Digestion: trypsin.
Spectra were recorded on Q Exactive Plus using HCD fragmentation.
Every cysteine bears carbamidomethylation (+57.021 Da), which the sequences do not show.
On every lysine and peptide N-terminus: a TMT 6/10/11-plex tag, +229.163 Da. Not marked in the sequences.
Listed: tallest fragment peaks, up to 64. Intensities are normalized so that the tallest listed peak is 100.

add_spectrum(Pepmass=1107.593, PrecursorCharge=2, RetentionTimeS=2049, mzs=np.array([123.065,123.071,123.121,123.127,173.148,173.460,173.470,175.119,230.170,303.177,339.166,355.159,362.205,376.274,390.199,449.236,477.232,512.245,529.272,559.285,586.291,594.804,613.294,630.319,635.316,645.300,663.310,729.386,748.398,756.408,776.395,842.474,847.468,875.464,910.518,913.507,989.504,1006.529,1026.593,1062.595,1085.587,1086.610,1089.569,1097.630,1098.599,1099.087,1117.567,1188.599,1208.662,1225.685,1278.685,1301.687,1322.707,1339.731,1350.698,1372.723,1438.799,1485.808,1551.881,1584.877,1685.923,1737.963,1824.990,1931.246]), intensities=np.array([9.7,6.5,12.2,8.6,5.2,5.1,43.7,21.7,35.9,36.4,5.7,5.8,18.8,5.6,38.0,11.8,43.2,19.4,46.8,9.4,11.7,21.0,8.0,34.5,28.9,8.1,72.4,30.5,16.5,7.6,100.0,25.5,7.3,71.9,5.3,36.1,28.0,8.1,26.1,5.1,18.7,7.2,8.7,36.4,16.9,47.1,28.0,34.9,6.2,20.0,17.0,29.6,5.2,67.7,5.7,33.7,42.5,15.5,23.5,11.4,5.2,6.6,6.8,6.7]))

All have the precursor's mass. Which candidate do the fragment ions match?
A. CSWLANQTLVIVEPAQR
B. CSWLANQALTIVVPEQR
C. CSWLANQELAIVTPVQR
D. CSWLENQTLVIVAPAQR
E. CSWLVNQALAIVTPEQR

Choice E (CSWLVNQALAIVTPEQR). Looking at matched b and y ions, we get 10 for A, 12 for B, 10 for C, 10 for D and 28 for E.

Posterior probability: 0.99
Marked peaks: y1 (175.12); y2 (303.18); y4 (529.27); y5 (630.32); y6 (729.39); y7 (842.47); y8 (913.51); y9 (1026.59); y10 (1097.63); y11 (1225.69); y12 (1339.73); y13 (1438.80); y14 (1551.88); y15 (1737.96); y16 (1824.99); b1 (390.20); b2 (477.23); b3 (663.31); b4 (776.40); b5 (875.46); b6 (989.50); b7 (1117.57); b8 (1188.60); b9 (1301.69); b10 (1372.72); b11 (1485.81); b12 (1584.88); b13 (1685.92); y4-NH3 (512.25); y5-NH3 (613.29); y11-NH3 (1208.66); y12-NH3 (1322.71); b3-H2O (645.30); a1 (362.21); a2 (449.24); a3 (635.32); a4 (748.40); a5 (847.47); a7 (1089.57); precursor-H2O^2+ (1098.60); precursor-NH3^2+ (1099.09); int. PEQ (355.16); intact tag (230.17)